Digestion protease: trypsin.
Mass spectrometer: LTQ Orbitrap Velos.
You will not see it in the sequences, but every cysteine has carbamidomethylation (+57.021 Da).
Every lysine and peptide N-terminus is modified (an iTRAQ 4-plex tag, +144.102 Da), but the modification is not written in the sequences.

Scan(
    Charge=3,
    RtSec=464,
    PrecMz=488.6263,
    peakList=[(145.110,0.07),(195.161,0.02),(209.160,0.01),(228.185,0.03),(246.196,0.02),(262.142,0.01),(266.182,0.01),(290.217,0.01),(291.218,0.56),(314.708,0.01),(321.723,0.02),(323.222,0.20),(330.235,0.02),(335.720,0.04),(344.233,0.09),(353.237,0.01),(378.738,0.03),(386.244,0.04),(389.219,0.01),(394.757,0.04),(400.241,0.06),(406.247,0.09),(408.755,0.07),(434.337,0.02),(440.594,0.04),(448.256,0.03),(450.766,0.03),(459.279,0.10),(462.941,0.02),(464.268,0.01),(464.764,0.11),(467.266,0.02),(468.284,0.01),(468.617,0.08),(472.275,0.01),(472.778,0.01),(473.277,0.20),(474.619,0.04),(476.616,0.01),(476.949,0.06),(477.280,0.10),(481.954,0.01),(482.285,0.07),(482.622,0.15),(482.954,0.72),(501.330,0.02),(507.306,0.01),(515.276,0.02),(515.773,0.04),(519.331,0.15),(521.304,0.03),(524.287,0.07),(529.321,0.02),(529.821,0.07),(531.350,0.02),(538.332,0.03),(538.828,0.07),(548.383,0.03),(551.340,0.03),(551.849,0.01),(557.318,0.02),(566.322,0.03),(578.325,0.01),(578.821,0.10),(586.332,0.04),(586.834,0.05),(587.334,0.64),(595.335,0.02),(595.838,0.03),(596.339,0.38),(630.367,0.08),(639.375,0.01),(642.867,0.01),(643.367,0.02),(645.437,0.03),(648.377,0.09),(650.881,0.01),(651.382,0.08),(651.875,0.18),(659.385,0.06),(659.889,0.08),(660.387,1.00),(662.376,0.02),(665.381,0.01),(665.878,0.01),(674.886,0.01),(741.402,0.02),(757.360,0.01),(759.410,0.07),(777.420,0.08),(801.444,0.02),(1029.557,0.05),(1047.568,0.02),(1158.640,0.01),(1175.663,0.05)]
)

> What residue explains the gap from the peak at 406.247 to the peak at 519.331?
Gap of 113.084 observed, consistent with residue mass 113.084 for leucine or isoleucine (L/I).

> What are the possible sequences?
1. KNREELDK (confidence 0.99)

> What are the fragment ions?
145.11 = whole tag, 209.16 = b1^2+, 266.18 = b2^2+, 291.22 = y1, 335.72 = b3-NH3^2+, 344.23 = b3^2+, 389.22 = y2-NH3, 400.24 = b4-NH3^2+, 406.25 = y2, 408.76 = b4^2+, 464.27 = b5-H2O^2+, 464.76 = b5-NH3^2+, 467.27 = y6^2+, 473.28 = b5^2+, 482.62 = prec-H2O^3+, 482.95 = prec-NH3^3+, 515.77 = y7-NH3^2+, 519.33 = y3, 521.30 = b6-NH3^2+, 524.29 = y7^2+, 529.82 = b6^2+, 531.35 = b2, 578.33 = b7-H2O^2+, 578.82 = b7-NH3^2+, 587.33 = b7^2+, 630.37 = y4-H2O, 648.38 = y4, 759.41 = y5-H2O, 777.42 = y5, 1029.56 = y7-H2O, 1047.57 = y7

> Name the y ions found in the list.
y1, y2, y3, y4, y5, y6 and y7.

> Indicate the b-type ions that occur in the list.
b1, b2, b3, b4, b5, b6 and b7.

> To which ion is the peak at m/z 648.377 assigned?
It is y4 at m/z 648.377: the last 4 residues (ELDK), charge 1+.